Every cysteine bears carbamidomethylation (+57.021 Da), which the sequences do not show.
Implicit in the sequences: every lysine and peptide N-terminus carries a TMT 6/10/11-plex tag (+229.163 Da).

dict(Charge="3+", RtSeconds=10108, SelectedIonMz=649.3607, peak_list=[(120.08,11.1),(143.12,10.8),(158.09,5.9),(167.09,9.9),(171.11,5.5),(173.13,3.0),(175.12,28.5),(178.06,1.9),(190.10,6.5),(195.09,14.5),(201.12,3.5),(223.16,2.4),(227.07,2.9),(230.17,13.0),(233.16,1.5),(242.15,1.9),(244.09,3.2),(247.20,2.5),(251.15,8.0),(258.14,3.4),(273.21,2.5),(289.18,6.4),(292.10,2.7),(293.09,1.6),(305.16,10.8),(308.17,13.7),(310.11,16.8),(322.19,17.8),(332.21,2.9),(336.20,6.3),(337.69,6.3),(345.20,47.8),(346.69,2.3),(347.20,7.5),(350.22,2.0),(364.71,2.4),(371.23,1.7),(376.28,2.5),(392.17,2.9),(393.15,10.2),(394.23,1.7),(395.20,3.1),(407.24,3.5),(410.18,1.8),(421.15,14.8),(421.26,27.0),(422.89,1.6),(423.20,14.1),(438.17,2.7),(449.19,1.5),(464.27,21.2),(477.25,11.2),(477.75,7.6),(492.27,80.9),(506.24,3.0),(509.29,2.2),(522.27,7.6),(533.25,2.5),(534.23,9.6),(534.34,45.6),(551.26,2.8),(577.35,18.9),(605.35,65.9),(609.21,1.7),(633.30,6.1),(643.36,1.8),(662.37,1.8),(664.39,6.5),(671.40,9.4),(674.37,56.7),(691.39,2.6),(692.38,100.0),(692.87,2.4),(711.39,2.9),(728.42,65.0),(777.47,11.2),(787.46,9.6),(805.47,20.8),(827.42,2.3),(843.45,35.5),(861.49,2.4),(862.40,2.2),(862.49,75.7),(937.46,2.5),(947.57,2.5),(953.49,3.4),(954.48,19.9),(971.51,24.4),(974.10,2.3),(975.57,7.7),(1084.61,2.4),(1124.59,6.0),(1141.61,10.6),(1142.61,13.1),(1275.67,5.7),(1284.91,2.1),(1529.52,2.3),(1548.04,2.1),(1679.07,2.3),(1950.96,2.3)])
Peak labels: {"175.12": "y1 +R", "322.19": "y2 +F", "421.26": "y3 +V", "534.34": "y4 +L", "671.40": "y5 +H", "336.20": "y5++", "728.42": "y6 +G", "364.71": "y6++", "843.45": "y7 +D", "971.51": "y8 +Q", "1141.61": "y10 +GL", "345.20": "b1 +D", "492.27": "b2 +F", "605.35": "b3 +I", "692.38": "b4 +S", "805.47": "b5 +L", "862.49": "b6 +G", "975.57": "b7 +L", "1275.67": "b10 +QDG", "158.09": "y1-NH3", "305.16": "y2-NH3", "711.39": "y6-NH3", "953.49": "y8-H2O", "954.48": "y8-NH3", "477.25": "y8-H2O++", "477.75": "y8-NH3++", "1124.59": "y10-NH3", "674.37": "b4-H2O", "787.46": "b5-H2O", "464.27": "a2", "577.35": "a3", "664.39": "a4", "777.47": "a5", "643.36": "precursor-H2O+++", "143.12": "int. LG-CO", "167.09": "int. GH-CO", "171.11": "int. LG", "173.13": "int. IS-CO", "195.09": "int. GH", "201.12": "int. IS", "223.16": "int. HL-CO", "242.15": "int. LQ", "244.09": "int. QD", "251.15": "int. HL", "258.14": "int. SLG", "308.17": "int. GHL", "310.11": "int. DGH", "350.22": "int. HLV", "371.23": "int. ISLG", "407.24": "int. GHLV", "423.20": "int. DGHL", "438.17": "int. QDGH", "120.08": "imm. F", "230.17": "intact tag", "1142.61": "y10 iso1"}
Potential peptides:
  DFISLGLQDGHLVFR	0.99
Calculated monoisotopic mass: 1945.0624 Da | Error: -1.1 ppm | Explained intensity: 87% | Bond coverage: 14 of 14 | Organism: Homo sapiens | Measured neutral mass: 1945.060 Da | Order not fixed by the main ion series: none

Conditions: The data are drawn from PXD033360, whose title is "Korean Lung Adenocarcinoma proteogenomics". Sample origin: Homo sapiens. Peptides were produced with trypsin as the protease. Instrument = Q Exactive; fragmentation = HCD.